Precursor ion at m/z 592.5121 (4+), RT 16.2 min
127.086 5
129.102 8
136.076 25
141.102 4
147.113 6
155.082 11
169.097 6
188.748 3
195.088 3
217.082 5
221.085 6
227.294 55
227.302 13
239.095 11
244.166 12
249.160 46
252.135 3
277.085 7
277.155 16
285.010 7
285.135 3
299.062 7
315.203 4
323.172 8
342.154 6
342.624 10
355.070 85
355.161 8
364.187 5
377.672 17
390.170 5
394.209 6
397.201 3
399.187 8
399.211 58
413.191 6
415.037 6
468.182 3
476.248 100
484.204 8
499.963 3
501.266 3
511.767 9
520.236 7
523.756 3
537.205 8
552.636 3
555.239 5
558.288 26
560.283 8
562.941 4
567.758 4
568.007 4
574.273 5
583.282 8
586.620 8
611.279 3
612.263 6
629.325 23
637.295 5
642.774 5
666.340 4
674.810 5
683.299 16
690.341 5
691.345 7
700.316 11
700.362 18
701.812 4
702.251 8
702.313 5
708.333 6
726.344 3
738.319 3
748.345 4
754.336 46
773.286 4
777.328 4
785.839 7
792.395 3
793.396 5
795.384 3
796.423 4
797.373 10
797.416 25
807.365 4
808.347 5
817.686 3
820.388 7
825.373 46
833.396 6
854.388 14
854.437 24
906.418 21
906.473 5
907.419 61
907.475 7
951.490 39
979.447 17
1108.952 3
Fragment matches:
* 136.076 = Imm-Y
* 854.388 = y8
* 700.316 = y6
* 342.624 = b7-H2O 2+
* 797.373 = y7
* 702.251 = b7
* 537.205 = b6-H2O
* 129.102 = y1-H2O
* 399.187 = y7 2+
* 785.839 = b15 2+
* 833.396 = y15 2+
* 147.113 = y1
* 674.810 = y12 2+
* 642.774 = b12 2+
* 777.328 = b15-NH3 2+
* 748.345 = y13 2+
* 773.286 = b8
* 195.088 = b2
* 468.182 = b5
Match: HGESGSM(ox)AVFHQTQGPSYSESK
Estimated confidence: 99%
Alternative assignments: none
Modified residues: oxidation on M7; Molecular formula: C99H147N29O37S; Share of listed intensity explained: 12%; Measured neutral mass: 2366.019 Da
Probably co-isolated: APEQEQAAPGPAAGGEAPK, 3+, precursor 592.62. Ions: b2 169.097, y2 244.166, y3 315.203, y5 501.266, b5 555.239, y6 558.288, y7 629.325, b6 683.299, y8 700.362, b7 754.336, y9 797.416, b8 825.373, y10 854.437, y11 951.490, b10 979.447

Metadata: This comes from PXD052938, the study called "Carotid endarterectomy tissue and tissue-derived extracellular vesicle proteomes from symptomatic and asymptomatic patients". The sample originates from Homo sapiens. Proteolysis: trypsin. Run on Orbitrap Exploris 480, fragmented with HCD.